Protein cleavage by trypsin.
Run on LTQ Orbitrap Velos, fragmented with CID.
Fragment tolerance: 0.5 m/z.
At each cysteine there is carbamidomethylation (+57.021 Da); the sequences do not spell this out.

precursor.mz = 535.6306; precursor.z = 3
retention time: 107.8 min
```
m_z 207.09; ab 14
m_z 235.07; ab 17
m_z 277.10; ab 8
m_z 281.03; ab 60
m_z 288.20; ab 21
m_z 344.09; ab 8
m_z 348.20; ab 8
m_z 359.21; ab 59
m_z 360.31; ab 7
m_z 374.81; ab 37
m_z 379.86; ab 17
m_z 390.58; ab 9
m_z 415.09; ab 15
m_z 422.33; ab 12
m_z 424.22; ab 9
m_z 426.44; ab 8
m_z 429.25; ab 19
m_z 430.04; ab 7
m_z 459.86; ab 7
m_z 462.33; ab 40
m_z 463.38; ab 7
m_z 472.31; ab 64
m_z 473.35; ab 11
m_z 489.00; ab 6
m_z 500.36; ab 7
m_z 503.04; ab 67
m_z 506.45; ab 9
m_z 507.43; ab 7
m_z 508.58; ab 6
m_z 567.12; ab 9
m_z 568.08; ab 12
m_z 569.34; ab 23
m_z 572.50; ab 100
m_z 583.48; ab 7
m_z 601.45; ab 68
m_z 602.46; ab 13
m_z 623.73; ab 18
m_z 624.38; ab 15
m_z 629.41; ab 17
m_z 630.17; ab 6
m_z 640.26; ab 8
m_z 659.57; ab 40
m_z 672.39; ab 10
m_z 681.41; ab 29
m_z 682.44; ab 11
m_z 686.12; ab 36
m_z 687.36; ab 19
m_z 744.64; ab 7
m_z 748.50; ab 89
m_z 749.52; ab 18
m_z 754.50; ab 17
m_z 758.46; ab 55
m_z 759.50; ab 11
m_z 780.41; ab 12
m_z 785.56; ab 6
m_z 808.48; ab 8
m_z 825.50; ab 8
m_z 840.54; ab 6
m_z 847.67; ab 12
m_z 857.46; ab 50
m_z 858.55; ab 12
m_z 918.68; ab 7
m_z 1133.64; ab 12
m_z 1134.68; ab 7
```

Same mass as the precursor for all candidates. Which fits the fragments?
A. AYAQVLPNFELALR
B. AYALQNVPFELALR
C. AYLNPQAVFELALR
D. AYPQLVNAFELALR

It is C, AYLNPQAVFELALR.

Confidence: secure
Labelled peaks:
a2: 207.09
b2: 235.07
y2: 288.20
b3: 348.20
y3: 359.21
y3 13C: 360.31
y6++: 374.81
b7++: 379.86
y7++: 424.22
b8++: 429.25
y8++: 459.86
b4: 462.33
b4 13C: 463.38
y4: 472.31
y4 13C: 473.35
b9++: 503.04
y10++: 572.50
y5-H2O: 583.48
y5: 601.45
y5 13C: 602.46
b11++: 623.73
y11++: 629.41
b12++: 659.57
y12++: 686.12
y6: 748.50
y6 13C: 749.52
b7: 758.46
b7 13C: 759.50
b8: 857.46
b8 13C: 858.55
y8: 918.68
b10: 1133.64
b10 13C: 1134.68